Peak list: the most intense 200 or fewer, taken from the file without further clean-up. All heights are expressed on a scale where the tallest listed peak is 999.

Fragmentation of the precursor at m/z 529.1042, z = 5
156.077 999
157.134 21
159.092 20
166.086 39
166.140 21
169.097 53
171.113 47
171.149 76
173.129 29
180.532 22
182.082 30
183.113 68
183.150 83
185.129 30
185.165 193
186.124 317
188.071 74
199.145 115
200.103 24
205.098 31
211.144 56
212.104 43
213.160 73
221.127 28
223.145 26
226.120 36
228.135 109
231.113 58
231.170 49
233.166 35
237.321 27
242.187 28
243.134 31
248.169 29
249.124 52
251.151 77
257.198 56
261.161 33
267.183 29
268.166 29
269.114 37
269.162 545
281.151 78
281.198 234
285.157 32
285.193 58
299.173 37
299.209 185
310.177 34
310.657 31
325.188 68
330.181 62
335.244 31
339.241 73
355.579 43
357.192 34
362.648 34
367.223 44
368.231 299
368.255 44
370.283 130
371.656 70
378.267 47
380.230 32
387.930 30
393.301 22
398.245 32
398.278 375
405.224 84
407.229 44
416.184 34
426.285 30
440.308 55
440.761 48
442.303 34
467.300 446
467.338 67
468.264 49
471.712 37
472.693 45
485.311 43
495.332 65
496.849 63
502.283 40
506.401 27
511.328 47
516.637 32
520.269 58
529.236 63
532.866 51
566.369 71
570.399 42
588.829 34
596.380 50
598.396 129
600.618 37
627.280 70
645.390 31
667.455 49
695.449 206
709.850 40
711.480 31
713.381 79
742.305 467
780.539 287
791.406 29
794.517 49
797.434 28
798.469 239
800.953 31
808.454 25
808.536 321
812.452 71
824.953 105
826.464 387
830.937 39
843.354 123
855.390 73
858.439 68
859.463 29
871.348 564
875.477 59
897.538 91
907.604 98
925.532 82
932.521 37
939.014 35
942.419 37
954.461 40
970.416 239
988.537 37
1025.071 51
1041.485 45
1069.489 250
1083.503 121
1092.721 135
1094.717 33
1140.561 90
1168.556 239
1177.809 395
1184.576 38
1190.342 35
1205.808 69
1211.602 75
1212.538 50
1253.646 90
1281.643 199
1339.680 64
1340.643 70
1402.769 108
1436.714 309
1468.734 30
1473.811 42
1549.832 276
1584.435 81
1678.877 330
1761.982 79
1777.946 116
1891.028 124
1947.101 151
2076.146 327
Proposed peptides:
#1 GKLVPIKKEVIPDREEDEVVVIH 0.99
Modifications: none; Elemental formula: C119H201N31O36; Calculated monoisotopic mass: 2640.4851 Da; Mass error: -0.2 ppm; Explained intensity: 39%; Cleavages seen: 12 of 22; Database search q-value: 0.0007; Measured neutral mass: 2640.485 Da; Stretches of unproven order: G1-K2, I6-V10, P12-D17
Fragment annotation: 156.077 y1, 269.162 y2, 742.305 int(PDREED), 467.300 y4, 1177.809 a11, 398.278 b4, 2076.146 b18, 186.124 b2, 1436.714 y12, 368.231 y3, 281.198 b3-H2O, 695.449 int(PIKKEV), 299.209 b3, 1947.101 b17, 1092.721 b10, 370.283 a4, 251.151 y2-H2O, 339.241 int(PIK), 566.369 y5, 627.280 int(PDREE), 1205.808 b11, 467.338 a5, 495.332 b5, 169.097 b2-NH3, 596.380 int(PIKKE), 485.311 int(KKEV), 709.850 y12-H2O++, 248.169 b5++

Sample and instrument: Material from Caenorhabditis elegans was analysed. Sample details: strain: syp-4::ha(ie29); gfp::cosa-1(meIs8); genotype: HA-tagged SYP-4, GFP-tagged COSA-1; material: meiotic nuclei from germline; time: young adult (48 hours after L1); medium: peptone-enriched nematode growth medium with E. coli OP50; treatment: bait: anti-HA antibody (SYP-4::HA); extract: anti-HA immunoprecipitation, in-gel digestion. The peptides result from digestion with chymotrypsin.